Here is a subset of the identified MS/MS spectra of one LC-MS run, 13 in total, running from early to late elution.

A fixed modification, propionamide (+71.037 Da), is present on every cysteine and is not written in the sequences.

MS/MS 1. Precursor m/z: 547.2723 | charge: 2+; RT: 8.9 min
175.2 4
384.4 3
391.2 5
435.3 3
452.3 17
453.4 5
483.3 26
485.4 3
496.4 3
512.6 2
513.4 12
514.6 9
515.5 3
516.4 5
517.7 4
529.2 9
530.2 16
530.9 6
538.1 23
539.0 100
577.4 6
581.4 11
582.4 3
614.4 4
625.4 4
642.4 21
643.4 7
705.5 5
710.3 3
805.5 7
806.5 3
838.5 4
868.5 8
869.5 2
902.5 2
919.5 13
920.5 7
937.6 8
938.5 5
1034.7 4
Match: RVQEEYNR (99%)
PTMs: none; Calculated mass: 1092.5312 Da; Measured neutral mass: 1092.530 Da
Ion assignments: 175.2 [y1 +R], 452.3 [y3 +YN], 581.4 [y4 +E], 710.3 [y5 +E], 838.5 [y6 +Q], 937.6 [y7 +V], 384.4 [b3 +RVQ], 513.4 [b4 +E], 642.4 [b5 +E], 805.5 [b6 +Y], 919.5 [b7 +N], 435.3 [y3-NH3], 496.4 [b4-NH3], 625.4 [b5-NH3], 902.5 [b7-NH3], 485.4 [a4], 614.4 [a5], 538.1 [precursor-H2O++], 453.4 [y3 isotope], 582.4 [y4 isotope], 643.4 [b5 isotope], 806.5 [b6 isotope], 938.5 [y7 isotope]

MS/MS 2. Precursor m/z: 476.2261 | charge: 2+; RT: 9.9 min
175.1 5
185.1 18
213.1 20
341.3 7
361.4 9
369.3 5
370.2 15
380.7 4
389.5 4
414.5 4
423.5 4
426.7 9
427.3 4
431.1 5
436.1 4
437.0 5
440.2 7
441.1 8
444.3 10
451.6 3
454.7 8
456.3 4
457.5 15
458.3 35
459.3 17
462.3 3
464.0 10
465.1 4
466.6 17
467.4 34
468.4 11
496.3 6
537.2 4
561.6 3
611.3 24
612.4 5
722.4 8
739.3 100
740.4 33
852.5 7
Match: VLQDM[Oxidation]SDK (99%)
PTMs: oxidation on M5; Calculated mass: 950.4379 Da; Measured neutral mass: 950.438 Da
Ion assignments: 496.3 [y4], 611.3 [y5 +D], 739.3 [y6 +Q], 370.2 [y6++], 852.5 [y7 +L], 426.7 [y7++], 213.1 [b2 +VL], 341.3 [b3 +Q], 456.3 [b4 +D], 722.4 [y6-NH3], 361.4 [y6-H2O++], 185.1 [a2], 467.4 [precursor-H2O++], 612.4 [y5 isotope], 740.4 [y6 isotope]

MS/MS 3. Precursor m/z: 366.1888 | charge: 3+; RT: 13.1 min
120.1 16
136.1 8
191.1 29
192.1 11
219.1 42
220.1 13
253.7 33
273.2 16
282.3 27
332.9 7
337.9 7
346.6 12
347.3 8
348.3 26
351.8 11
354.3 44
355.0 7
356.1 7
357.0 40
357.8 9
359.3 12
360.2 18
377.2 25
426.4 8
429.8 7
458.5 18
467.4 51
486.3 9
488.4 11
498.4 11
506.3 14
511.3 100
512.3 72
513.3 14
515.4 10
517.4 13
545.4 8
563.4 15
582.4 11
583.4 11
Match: YKELGETEK (98%)
PTMs: none; Calculated mass: 1095.5448 Da; Measured neutral mass: 1095.545 Da
Ion assignments: 377.2 [y3 +TEK], 506.3 [y4 +E], 253.7 [y4++], 563.4 [y5 +G], 282.3 [y5++], 467.4 [y8++ +KEL], 359.3 [y3-H2O], 545.4 [y5-H2O], 351.8 [b6-H2O++]

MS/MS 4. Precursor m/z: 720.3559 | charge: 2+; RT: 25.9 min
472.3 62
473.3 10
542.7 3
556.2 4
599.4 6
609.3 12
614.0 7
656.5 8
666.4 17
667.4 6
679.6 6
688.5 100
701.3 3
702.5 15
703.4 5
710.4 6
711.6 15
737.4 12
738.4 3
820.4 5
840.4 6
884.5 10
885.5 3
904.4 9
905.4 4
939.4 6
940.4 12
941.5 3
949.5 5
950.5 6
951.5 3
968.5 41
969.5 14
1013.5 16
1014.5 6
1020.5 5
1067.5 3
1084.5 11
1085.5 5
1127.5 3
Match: GANLAEM[Oxidation]AGHPSLR (99%)
PTMs: oxidation on M7; Calculated mass: 1438.6987 Da; Measured neutral mass: 1438.697 Da
Ion assignments: 472.3 [y4], 609.3 [y5 +H], 666.4 [y6 +G], 737.4 [y7 +A], 884.5 [y8 +M[Oxidation]], 1013.5 [y9 +E], 1084.5 [y10 +A], 599.4 [y11++ +L], 656.5 [y12++ +N], 556.2 [b6], 968.5 [b10], 1067.5 [y10-NH3], 950.5 [b10-H2O], 940.4 [a10], 711.6 [precursor-H2O++], 473.3 [y4 isotope], 667.4 [y6 isotope], 738.4 [y7 isotope], 885.5 [y8 isotope], 969.5 [b10 isotope], 1014.5 [y9 isotope], 1085.5 [y10 isotope]

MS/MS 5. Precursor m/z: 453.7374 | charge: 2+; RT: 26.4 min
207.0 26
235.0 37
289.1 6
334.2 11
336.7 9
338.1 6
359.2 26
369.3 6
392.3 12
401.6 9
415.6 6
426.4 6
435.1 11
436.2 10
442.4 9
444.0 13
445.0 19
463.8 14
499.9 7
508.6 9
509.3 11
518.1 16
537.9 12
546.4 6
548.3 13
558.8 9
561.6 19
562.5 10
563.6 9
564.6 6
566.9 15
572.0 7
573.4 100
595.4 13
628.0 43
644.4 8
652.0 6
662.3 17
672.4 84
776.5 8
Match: YAVDVSPR (90%)
PTMs: none; Calculated mass: 905.4607 Da; Measured neutral mass: 905.460 Da
Ion assignments: 359.2 [y3 +SPR], 573.4 [y5 +DV], 672.4 [y6 +V], 336.7 [y6++], 235.0 [b2 +YA], 334.2 [b3 +V], 548.3 [b5 +DV], 207.0 [a2], 445.0 [precursor-H2O++]

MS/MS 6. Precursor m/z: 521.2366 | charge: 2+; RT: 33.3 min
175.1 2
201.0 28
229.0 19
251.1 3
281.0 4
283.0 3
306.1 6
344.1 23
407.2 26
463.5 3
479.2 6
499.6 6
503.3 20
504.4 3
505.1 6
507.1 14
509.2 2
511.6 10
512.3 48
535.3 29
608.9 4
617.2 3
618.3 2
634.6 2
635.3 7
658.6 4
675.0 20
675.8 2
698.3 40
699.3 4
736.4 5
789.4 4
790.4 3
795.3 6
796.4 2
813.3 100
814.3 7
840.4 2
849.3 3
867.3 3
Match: DLDYQTMR (99%)
PTMs: none; Calculated mass: 1040.4597 Da; Measured neutral mass: 1040.459 Da
Ion assignments: 175.1 [y1 +R], 306.1 [y2 +M], 407.2 [y3 +T], 535.3 [y4 +Q], 698.3 [y5 +Y], 813.3 [y6 +D], 229.0 [b2 +DL], 344.1 [b3 +D], 507.1 [b4 +Y], 635.3 [b5 +Q], 736.4 [b6 +T], 867.3 [b7 +M], 795.3 [y6-H2O], 617.2 [b5-H2O], 849.3 [b7-H2O], 201.0 [a2], 479.2 [a4], 512.3 [precursor-H2O++], 699.3 [y5 isotope], 814.3 [y6 isotope]

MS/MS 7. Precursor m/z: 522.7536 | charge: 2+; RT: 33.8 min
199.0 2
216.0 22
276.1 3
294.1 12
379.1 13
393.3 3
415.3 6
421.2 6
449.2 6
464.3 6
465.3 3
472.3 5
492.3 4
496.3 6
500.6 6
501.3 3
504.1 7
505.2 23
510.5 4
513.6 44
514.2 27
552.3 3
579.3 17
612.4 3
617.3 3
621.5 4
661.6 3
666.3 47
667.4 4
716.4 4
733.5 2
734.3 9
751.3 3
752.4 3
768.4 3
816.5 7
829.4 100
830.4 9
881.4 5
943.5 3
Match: TNYSDAVFK (99%)
PTMs: none; Calculated mass: 1043.4924 Da; Measured neutral mass: 1043.493 Da
Ion assignments: 294.1 [y2 +FK], 393.3 [y3 +V], 464.3 [y4 +A], 579.3 [y5 +D], 666.3 [y6 +S], 829.4 [y7 +Y], 415.3 [y7++], 943.5 [y8 +N], 472.3 [y8++], 216.0 [b2 +TN], 379.1 [b3 +Y], 751.3 [b7], 276.1 [y2-H2O], 199.0 [b2-NH3], 449.2 [b4-NH3], 734.3 [b7-NH3], 881.4 [b8-NH3], 513.6 [precursor-H2O++], 667.4 [y6 isotope], 830.4 [y7 isotope]

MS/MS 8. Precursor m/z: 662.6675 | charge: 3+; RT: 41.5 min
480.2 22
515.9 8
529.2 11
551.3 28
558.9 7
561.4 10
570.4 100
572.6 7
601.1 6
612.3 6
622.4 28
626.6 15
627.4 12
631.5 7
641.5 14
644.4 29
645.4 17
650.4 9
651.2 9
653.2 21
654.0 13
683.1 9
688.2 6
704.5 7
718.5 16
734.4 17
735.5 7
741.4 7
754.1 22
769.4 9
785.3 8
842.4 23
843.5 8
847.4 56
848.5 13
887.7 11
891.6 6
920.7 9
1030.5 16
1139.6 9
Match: LKEISYIPAEGYAAGEM[Oxidation]K (90%)
PTMs: oxidation on M17; Calculated mass: 1984.9816 Da; Measured neutral mass: 1984.981 Da
Ion assignments: 480.2 [y4], 551.3 [y5 +A], 622.4 [y6 +A], 785.3 [y7 +Y], 842.4 [y8 +G], 1139.6 [y11 +PAE], 570.4 [y11++], 734.4 [b6], 683.1 [b12++], 718.5 [b13++ +A], 754.1 [b14++ +A], 920.7 [b17++ +GEM[Oxidation]], 561.4 [y11-H2O++], 735.5 [b6 isotope], 843.5 [y8 isotope]

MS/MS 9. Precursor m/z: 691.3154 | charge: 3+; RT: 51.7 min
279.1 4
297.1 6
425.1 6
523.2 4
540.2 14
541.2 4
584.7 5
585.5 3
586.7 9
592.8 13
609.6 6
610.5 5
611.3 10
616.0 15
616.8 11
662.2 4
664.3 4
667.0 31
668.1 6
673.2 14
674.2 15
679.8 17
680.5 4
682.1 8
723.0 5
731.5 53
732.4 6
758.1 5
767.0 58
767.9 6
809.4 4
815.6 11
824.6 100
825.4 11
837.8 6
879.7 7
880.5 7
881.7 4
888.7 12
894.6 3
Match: [Gln->pyro-Glu]-QNAQDAEDSAVYTVADHVR (90%)
PTMs: cyclisation to pyroglutamate on the N-terminus; Calculated mass: 2070.9243 Da; Measured neutral mass: 2070.924 Da
Ion assignments: 609.6 [y11++], 667.0 [y12++ +D], 731.5 [y13++ +E], 767.0 [y14++ +A], 824.6 [y15++ +D], 888.7 [y16++ +Q], 592.8 [y16+++], 297.1 [b3 +[Gln->pyro-Glu]-QNA], 425.1 [b4 +Q], 540.2 [b5 +D], 611.3 [b6 +A], 815.6 [y15-H2O++], 279.1 [b3-H2O], 523.2 [b5-NH3], 679.8 [b13-H2O++], 541.2 [b5 isotope]

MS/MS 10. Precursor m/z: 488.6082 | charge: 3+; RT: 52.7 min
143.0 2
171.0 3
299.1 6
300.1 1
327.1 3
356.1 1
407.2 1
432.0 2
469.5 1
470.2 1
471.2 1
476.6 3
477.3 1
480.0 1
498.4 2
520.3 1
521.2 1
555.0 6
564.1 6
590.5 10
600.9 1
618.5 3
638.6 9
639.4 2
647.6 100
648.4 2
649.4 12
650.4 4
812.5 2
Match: GINAIYDKLTEVK (90%)
PTMs: none; Calculated mass: 1462.8031 Da; Measured neutral mass: 1462.803 Da
Ion assignments: 498.4 [y8++], 555.0 [y9++ +I], 590.5 [y10++ +A], 647.6 [y11++ +N], 432.0 [y11+++], 171.0 [b2 +GI], 638.6 [y11-H2O++]

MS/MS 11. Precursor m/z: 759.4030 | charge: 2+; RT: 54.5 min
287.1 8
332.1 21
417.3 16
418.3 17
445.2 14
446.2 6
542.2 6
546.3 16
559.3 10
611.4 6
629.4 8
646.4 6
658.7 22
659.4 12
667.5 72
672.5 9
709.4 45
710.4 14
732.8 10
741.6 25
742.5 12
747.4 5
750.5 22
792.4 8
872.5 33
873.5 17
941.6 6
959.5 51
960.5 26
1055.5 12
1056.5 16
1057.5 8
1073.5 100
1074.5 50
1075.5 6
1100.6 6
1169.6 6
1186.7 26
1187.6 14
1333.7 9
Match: LAFINSYYQTGLK (99%)
PTMs: none; Calculated mass: 1516.7926 Da; Measured neutral mass: 1516.791 Da
Ion assignments: 418.3 [y4], 546.3 [y5 +Q], 709.4 [y6 +Y], 872.5 [y7 +Y], 959.5 [y8 +S], 1073.5 [y9 +N], 1186.7 [y10 +I], 1333.7 [y11 +F], 667.5 [y11++], 332.1 [b3 +LAF], 445.2 [b4 +I], 559.3 [b5 +N], 646.4 [b6 +S], 1100.6 [b9 +YYQ], 941.6 [y8-H2O], 1055.5 [y9-H2O], 1056.5 [y9-NH3], 1169.6 [y10-NH3], 542.2 [b5-NH3], 629.4 [b6-NH3], 792.4 [b7-NH3], 417.3 [a4], 750.5 [precursor-H2O++], 710.4 [y6 isotope], 873.5 [y7 isotope], 960.5 [y8 isotope], 1057.5 [y9-NH3 isotope], 1074.5 [y9 isotope], 1187.6 [y10 isotope]

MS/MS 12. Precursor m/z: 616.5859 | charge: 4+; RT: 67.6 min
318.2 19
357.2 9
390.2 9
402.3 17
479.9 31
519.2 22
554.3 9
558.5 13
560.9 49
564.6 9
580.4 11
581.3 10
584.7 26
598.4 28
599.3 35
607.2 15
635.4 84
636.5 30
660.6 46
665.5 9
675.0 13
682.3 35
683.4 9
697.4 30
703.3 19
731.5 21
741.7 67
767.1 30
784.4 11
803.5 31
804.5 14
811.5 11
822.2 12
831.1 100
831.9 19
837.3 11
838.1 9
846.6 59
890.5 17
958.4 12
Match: AGLDQLADWHLQIAQPAPLHLR (99%)
PTMs: none; Calculated mass: 2462.3183 Da; Measured neutral mass: 2462.314 Da
Ion assignments: 635.4 [y5], 318.2 [y5++], 803.5 [y7 +PA], 402.3 [y7++], 558.5 [y10++ +IAQ], 560.9 [y14+++], 599.3 [y15+++ +D], 660.6 [y17+++ +LA], 703.3 [y18+++ +Q], 741.7 [y19+++ +D], 357.2 [b4], 598.4 [b6 +QL], 784.4 [b8 +AD], 554.3 [b10++ +WH], 675.0 [b12++ +LQ], 731.5 [b13++ +I], 767.1 [b14++ +A], 831.1 [b15++ +Q], 580.4 [b6-H2O], 636.5 [y5 isotope], 804.5 [y7 isotope]

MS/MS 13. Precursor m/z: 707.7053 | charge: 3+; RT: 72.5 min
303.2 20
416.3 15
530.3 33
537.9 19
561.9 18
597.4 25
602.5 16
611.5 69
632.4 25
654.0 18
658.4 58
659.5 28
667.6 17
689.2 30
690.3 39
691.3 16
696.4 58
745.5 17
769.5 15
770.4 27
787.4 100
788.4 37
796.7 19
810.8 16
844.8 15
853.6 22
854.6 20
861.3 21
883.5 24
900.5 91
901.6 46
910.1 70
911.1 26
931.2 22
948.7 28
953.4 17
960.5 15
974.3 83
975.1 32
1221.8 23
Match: DKVAAFSAAFNVIEQNIQR (99%)
PTMs: none; Calculated mass: 2120.1015 Da; Measured neutral mass: 2120.094 Da
Ion assignments: 303.2 [y2 +QR], 416.3 [y3 +I], 530.3 [y4 +N], 658.4 [y5 +Q], 787.4 [y6 +E], 900.5 [y7 +I], 745.5 [y13++], 632.4 [b6], 561.9 [b11++], 1221.8 [b12 +V], 611.5 [b12++], 796.7 [b15++ +IEQ], 853.6 [b16++ +N], 910.1 [b17++ +I], 974.3 [b18++ +Q], 770.4 [y6-NH3], 883.5 [y7-NH3], 602.5 [b12-H2O++], 659.5 [y5 isotope], 788.4 [y6 isotope], 901.6 [y7 isotope]

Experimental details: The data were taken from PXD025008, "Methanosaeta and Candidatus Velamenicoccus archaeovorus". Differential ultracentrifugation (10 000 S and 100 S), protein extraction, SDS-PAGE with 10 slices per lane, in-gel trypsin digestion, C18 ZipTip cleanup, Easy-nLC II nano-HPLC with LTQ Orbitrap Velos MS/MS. Experimental condition: run type: fraction series; organism: Methanosaeta and Candidatus Velamenicoccus archaeovorus (enrichment culture); material: cells; medium: methanogenic medium with limonene as carbon source; extract: 10 000 S pellet (10kS cells); fraction: gel slice 02. Protease used: trypsin. Acquisition details: instrument LTQ Orbitrap Velos, fragmentation CID. Low-resolution MS/MS; allow 0.5 m/z on fragment masses.